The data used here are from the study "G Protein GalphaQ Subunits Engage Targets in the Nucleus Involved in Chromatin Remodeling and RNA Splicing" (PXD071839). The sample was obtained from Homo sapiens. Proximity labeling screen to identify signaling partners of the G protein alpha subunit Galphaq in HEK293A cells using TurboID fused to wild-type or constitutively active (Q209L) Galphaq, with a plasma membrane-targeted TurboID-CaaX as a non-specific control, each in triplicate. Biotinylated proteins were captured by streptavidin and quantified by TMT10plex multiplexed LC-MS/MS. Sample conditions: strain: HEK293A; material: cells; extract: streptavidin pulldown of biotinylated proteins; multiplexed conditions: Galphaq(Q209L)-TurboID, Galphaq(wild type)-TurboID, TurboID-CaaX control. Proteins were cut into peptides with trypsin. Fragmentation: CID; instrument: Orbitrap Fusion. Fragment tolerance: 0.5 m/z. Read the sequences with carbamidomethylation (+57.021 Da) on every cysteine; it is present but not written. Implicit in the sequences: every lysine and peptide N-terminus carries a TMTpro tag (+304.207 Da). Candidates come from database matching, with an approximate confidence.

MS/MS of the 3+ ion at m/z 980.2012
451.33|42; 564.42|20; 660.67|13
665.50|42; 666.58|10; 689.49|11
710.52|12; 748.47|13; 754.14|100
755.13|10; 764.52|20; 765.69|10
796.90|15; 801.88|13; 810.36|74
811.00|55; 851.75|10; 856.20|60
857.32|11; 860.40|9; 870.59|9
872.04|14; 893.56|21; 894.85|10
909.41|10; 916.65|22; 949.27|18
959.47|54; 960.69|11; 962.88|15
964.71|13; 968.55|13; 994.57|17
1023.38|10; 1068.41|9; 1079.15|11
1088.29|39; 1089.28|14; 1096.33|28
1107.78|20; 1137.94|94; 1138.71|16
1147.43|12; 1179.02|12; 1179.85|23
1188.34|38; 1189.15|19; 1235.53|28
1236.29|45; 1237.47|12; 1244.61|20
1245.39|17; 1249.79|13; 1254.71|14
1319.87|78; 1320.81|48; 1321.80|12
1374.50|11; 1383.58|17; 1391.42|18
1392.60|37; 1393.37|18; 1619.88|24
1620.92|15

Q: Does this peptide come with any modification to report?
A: The answer is no.

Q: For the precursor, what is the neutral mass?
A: 2937.582 Da [(m/z − 1.00728) × 3].

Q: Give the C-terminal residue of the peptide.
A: It is lysine (K).

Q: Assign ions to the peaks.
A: 451.33 y1 +K | 564.42 y2 +L | 665.50 y3 +T | 764.52 y4 +V | 893.56 y5 +E | 994.57 y6 +T | 1107.78 y7 +L | 1319.87 y9 +PD | 660.67 y9²⁺ | 870.59 b5 | 1249.79 b8 +SYE | 689.49 b9²⁺ +Q | 754.14 b10²⁺ +E | 1619.88 b11 +L | 810.36 b11²⁺ | 916.65 b13²⁺ +PD | 1088.29 b16²⁺ +LTE | 1137.94 b17²⁺ +V | 1188.34 b18²⁺ +T | 1079.15 b16-H2O²⁺ | 666.58 y3 13C | 765.69 y4 13C | 1320.81 y9 13C | 1620.92 b11 13C

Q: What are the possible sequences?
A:
* EHSVISYEQELPDLTEVTLK, probability 0.99